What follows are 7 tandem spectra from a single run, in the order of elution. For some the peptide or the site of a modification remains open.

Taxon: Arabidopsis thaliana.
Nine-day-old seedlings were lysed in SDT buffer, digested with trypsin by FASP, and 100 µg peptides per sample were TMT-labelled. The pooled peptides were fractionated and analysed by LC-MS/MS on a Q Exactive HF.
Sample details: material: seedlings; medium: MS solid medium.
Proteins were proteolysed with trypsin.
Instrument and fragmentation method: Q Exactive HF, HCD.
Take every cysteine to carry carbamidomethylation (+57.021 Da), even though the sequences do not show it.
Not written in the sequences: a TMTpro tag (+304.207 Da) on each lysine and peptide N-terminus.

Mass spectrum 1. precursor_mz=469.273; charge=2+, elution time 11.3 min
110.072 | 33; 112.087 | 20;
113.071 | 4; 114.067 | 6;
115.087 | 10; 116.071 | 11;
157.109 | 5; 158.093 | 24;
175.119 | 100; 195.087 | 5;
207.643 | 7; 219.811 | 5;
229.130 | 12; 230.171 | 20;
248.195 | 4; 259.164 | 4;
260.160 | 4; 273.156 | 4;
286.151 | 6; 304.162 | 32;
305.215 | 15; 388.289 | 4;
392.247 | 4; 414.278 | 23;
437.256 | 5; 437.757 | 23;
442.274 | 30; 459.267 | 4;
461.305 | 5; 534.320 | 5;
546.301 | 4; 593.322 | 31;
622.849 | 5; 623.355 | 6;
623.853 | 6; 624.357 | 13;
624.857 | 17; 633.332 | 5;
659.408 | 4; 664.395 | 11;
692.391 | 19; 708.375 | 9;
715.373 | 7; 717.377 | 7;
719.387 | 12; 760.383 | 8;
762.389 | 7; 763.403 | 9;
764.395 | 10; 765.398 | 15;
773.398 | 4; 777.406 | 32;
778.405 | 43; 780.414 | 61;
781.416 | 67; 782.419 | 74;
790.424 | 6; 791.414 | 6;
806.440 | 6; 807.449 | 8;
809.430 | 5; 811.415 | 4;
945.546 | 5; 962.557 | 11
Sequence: SSGGVAR [fair, 80%]
Measured neutral mass: 936.531 Da
Assigned peaks:
175.119: y1
459.267: y5
546.301: y6
392.247: b1
593.322: b4
692.391: b5
157.109: y1-H2O
158.093: y1-NH3
229.130: y2-NH3
664.395: a5
112.087: imm(R-NH3)
305.215: intact tag

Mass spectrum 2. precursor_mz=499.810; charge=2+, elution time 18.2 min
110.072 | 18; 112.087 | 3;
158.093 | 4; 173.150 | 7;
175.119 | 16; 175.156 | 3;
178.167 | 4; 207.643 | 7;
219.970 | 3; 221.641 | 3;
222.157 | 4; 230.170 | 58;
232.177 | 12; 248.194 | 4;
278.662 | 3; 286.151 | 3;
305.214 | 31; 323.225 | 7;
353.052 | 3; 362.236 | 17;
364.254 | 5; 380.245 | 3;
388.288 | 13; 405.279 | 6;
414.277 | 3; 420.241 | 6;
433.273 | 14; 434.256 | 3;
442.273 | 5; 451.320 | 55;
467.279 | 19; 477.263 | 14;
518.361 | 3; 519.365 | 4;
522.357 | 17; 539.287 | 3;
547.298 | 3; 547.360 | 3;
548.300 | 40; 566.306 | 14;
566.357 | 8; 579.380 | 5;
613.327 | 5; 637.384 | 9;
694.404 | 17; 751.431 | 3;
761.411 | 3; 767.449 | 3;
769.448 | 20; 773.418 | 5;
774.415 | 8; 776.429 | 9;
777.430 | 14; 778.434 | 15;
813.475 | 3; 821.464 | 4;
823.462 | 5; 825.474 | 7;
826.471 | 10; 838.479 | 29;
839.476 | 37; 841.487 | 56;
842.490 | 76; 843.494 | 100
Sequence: none found
Measured neutral mass: 997.605 Da

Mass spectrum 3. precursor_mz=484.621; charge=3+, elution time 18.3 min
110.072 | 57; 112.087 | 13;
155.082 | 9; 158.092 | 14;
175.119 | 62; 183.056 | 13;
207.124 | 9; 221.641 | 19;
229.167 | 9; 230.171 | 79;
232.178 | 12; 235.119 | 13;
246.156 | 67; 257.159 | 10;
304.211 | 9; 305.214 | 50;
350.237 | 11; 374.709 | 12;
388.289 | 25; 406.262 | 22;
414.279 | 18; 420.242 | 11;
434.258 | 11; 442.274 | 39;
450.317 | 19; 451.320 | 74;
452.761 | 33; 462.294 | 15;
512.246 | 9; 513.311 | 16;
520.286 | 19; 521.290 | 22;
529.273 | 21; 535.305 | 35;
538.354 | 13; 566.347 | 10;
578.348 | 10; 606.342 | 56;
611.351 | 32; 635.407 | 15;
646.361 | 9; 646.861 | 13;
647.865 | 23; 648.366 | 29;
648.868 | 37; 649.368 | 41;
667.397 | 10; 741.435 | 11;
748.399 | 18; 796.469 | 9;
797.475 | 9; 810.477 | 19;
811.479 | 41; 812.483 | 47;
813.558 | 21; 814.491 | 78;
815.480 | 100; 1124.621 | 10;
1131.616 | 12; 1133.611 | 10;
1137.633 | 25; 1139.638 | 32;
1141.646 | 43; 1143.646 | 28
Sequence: EGKPGEAR [tentative, 60%]
Measured neutral mass: 1450.841 Da
Assigned peaks:
175.119: y1
246.156: y2
529.273: y5
434.258: b1
462.294: b3^2+
158.092: y1-NH3
512.246: y5-NH3
406.262: a1
112.087: imm(R-NH3)
305.214: intact tag

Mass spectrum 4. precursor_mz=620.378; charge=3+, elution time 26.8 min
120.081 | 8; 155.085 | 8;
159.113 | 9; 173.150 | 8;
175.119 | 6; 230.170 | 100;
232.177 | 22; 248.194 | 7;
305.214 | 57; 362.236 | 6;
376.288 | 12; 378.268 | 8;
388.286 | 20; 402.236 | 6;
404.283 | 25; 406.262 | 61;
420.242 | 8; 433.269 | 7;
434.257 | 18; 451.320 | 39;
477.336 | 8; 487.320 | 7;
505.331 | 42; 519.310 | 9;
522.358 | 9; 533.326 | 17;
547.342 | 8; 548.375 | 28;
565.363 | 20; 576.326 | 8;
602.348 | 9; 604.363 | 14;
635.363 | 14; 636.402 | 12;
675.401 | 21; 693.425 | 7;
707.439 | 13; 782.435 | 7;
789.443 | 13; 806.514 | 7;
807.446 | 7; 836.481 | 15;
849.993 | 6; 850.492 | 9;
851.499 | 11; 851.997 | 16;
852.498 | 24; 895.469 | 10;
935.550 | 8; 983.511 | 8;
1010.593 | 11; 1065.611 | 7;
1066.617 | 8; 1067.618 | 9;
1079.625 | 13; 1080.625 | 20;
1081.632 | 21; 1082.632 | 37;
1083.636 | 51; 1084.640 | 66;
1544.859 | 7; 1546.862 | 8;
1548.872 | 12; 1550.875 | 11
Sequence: QKVGEEEK [speculative, 30%]; else DVKNM[Oxidation]VPK [speculative, 30%]
Measured neutral mass: 1858.112 Da
Assigned peaks, taking the likeliest candidate:
451.320: y1
895.469: y5
433.269: b1
305.214: intact tag

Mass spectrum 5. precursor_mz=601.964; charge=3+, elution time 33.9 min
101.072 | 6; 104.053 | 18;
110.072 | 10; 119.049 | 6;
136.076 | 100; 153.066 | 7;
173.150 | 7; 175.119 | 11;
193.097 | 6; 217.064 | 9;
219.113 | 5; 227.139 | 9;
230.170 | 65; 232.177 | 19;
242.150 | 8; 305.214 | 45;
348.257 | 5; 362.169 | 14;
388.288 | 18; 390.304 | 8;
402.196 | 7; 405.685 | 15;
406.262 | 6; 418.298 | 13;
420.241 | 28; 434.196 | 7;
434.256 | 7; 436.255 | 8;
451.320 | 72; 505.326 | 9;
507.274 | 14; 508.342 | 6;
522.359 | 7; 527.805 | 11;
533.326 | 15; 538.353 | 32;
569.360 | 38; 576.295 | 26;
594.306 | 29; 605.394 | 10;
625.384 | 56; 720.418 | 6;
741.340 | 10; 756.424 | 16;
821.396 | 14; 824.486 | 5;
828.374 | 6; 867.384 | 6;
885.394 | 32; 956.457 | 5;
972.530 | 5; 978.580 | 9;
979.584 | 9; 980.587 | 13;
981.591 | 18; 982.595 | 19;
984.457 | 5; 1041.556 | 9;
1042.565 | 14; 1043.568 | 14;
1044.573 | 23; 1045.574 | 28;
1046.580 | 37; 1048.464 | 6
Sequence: DSSM[Oxidation]SGYMSSK [firm, 99%]
Measured neutral mass: 1802.870 Da
Residues the ladder does not order: none
Assigned peaks:
451.320: y1
538.353: y2
625.384: y3
756.424: y4
420.241: b1
507.274: b2
594.306: b3
741.340: b4
828.374: b5
885.394: b6
1048.464: b7
576.295: b3-H2O
821.396: b6-CH4SO
867.384: b6-H2O
984.457: b7-CH4SO
104.053: imm(M)
136.076: imm(Y)
305.214: intact tag

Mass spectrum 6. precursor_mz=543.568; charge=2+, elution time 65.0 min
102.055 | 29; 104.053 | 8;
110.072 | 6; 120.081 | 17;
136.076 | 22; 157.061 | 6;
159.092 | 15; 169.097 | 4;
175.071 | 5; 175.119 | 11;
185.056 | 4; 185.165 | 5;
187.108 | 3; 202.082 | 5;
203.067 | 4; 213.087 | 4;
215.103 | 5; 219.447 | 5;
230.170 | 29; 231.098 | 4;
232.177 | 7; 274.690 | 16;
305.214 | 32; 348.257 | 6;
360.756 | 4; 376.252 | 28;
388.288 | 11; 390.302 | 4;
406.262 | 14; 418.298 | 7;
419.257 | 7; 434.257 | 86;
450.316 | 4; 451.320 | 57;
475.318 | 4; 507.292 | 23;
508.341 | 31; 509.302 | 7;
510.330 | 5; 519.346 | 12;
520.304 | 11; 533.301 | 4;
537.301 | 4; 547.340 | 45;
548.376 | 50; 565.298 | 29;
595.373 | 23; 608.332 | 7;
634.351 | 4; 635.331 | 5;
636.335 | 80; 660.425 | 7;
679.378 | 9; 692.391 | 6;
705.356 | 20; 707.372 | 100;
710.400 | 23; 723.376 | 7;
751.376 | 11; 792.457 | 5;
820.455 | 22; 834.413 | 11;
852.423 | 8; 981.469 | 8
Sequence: unassigned
Measured neutral mass: 1085.121 Da
Some peaks fit a peptide that may have been co-isolated: AMEALVDSGK, 3+, precursor 543.65. Ions: y1 451.320, b2 507.292, y2 508.341, y3 595.373, b3 636.335, b4 707.372, y4 710.400, b5 820.455

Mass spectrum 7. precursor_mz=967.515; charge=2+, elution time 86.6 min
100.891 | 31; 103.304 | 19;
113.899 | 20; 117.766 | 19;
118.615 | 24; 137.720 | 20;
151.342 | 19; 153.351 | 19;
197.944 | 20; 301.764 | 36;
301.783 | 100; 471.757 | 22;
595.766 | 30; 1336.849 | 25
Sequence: unassigned
Measured neutral mass: 1933.015 Da